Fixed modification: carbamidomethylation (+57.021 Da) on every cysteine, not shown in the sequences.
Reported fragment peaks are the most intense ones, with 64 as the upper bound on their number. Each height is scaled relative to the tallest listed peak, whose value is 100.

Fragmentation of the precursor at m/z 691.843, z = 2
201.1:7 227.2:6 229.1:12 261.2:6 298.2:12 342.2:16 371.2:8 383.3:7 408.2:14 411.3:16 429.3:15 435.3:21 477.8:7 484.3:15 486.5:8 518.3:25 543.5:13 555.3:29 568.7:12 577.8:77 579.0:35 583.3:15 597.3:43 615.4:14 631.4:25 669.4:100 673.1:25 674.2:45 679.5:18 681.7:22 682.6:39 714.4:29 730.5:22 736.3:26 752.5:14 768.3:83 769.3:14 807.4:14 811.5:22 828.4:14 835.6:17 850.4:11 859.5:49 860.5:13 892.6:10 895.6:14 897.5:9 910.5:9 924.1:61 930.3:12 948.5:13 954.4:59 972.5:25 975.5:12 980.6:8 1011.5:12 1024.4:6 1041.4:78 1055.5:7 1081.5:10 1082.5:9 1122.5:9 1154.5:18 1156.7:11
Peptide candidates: {"DILSWVNFM(+15.99)NK": "99%"}
Modified residues: oxidation on M9; Elemental formula: C63H95N15O18S; Calculated monoisotopic mass: 1381.6700 Da; Intensity explained: 49%; Bond coverage: 8 of 10; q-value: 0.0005; Order not shown by the fragments: D1-I2, N10-K11
Peak annotations:
201.1 7 a2+
227.2 6 unknown
229.1 12 b2+
261.2 6 y2+
298.2 12 unknown
342.2 16 b3+
371.2 8 unknown
383.3 7 unknown
408.2 14 y3+
411.3 16 unknown
429.3 15 b4+
435.3 21 unknown
477.8 7 y7++
484.3 15 unknown
486.5 8 unknown
518.3 25 unknown
543.5 13 unknown
555.3 29 y4+
568.7 12 unknown
577.8 77 y9++
579.0 35 unknown
583.3 15 unknown
597.3 43 b5-H2O+
615.4 14 b5+
631.4 25 unknown
669.4 100 y5+
673.1 25 unknown
674.2 45 unknown
679.5 18 unknown
681.7 22 unknown
682.6 39 precursor-H2O++
714.4 29 b6+
730.5 22 unknown
736.3 26 unknown
752.5 14 unknown
768.3 83 y6+
769.3 14 y6+ iso1
807.4 14 unknown
811.5 22 unknown
828.4 14 b7+
835.6 17 unknown
850.4 11 unknown
859.5 49 unknown
860.5 13 unknown
892.6 10 unknown
895.6 14 unknown
897.5 9 unknown
910.5 9 unknown
924.1 61 unknown
930.3 12 unknown
948.5 13 unknown
954.4 59 y7+
972.5 25 unknown
975.5 12 b8+
980.6 8 unknown
1011.5 12 unknown
1024.4 6 y8-NH3+
1041.4 78 y8+
1055.5 7 unknown
1081.5 10 unknown
1082.5 9 unknown
1122.5 9 b9+
1154.5 18 y9+
1156.7 11 unknown

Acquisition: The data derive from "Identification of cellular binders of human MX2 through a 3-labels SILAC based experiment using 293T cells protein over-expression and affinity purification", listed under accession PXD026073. The origin of the sample is Homo sapiens. Recorded for this sample: strain: 293T; material: cell lysate; extract: streptavidin affinity purification. Protease: trypsin. Acquired on LTQ Orbitrap Velos. Fragment m/z values are accurate only to about 0.5.